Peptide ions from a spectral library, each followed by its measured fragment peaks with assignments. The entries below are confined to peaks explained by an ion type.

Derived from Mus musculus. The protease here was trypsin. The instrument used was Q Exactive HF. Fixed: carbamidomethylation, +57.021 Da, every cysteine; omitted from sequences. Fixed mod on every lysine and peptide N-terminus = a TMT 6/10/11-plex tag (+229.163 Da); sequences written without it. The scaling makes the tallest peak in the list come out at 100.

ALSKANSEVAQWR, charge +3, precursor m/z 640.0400
101.072   6 Q immonium
112.088   5 R-NH3 immonium
158.093   10 y1-NH3
159.092   18 W immonium
175.119   26 y1
230.171   100 tag ion
273.213   13 a1
301.208   20 b1
344.172   9 y2-NH3
361.199   5 y2
386.297   4 a2
414.293   12 b2
429.796   6 b4 2+
465.315   4 b5 2+
473.330   26 a3
489.258   2 y3
501.324   5 b3
522.335   6 b6 2+
560.291   7 y4
565.851   7 b7 2+
630.373   39 b8 2+
659.362   8 y5
679.908   12 b9 2+
715.424   9 b10 2+
752.910   5 y11 2+
788.408   5 y6
875.439   7 y7
972.450   2 y8-NH3
989.482   6 y8
1060.521   9 y9
Est. probability: 99%

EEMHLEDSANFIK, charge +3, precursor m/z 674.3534
102.056   4 E immonium
104.053   3 M immonium
110.072   100 H immonium
120.081   9 F immonium
159.077   2 int. SA
186.088   2 int. AN
215.140   3 int. LE-CO
223.156   3 int. HL-CO
230.171   40 tag ion
234.124   5 int. NF-CO
243.134   4 int. LE
251.151   3 int. HL
262.119   2 int. NF
269.108   3 int. MH
331.219   2 a1
358.161   2 int. LED
359.213   7 b1
359.250   2 y1-NH3
376.276   55 y1
378.682   52 b4 2+
435.224   11 b5 2+
460.261   7 a2
488.256   53 b2
489.361   29 y2
499.745   12 b6 2+
548.255   2 b7-H2O 2+
557.259   19 b7 2+
591.303   13 a3
591.769   9 b8-H2O 2+
600.776   4 b8 2+
619.297   96 b3
627.291   1 b9-H2O 2+
636.430   16 y3
728.361   13 a4
750.474   9 y4
756.357   35 b4
821.511   3 y5
869.442   3 b5
908.543   4 y6
1023.570   3 y7
1113.513   3 b7
1152.607   2 y8
Est. probability: 99%

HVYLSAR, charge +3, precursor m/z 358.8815
110.072   10 H immonium
112.088   5 R-NH3 immonium
136.076   100 Y immonium
158.093   24 y1-NH3
159.077   8 int. SA
173.129   1 int. LS-CO
175.119   41 y1
183.113   3 int. LS-H2O
184.118   11 b1 2+
201.124   3 int. LS
229.130   10 y2-NH3
230.171   83 tag ion
246.157   6 y2
249.160   8 int. YL-CO
277.155   3 int. YL
315.178   2 y3-H2O
316.162   12 y3-NH3
333.189   28 y3
339.235   30 a1
364.188   1 int. YLS
367.230   100 b1
428.263   2 y4-H2O
429.246   3 y4-NH3
438.303   7 a2
446.273   31 y4
466.299   27 b2
609.336   16 y5
629.363   3 b3
Est. probability: 99%

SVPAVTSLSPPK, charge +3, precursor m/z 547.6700
157.097   10 int. SP-CO
169.097   4 int. PA
171.077   6 int. TS-H2O
173.129   6 int. VT-CO
183.113   4 int. VT-H2O
185.093   3 int. SP
189.088   3 int. TS
201.124   6 int. VT
230.171   47 tag ion
237.168   8 y2 2+
285.694   15 y3 2+
289.208   3 a1
317.203   18 b1
376.276   61 y1
388.277   12 a2
398.261   4 b2-H2O
416.271   53 b2
473.329   68 y2
513.324   3 b3
552.373   2 y3-H2O
556.367   10 a4
570.382   33 y3
584.362   100 b4
655.435   9 a5
657.414   16 y4
683.430   22 b5
766.469   8 b6-H2O
784.481   6 b6
853.500   12 b7-H2O
871.511   5 b7
Est. probability: 90%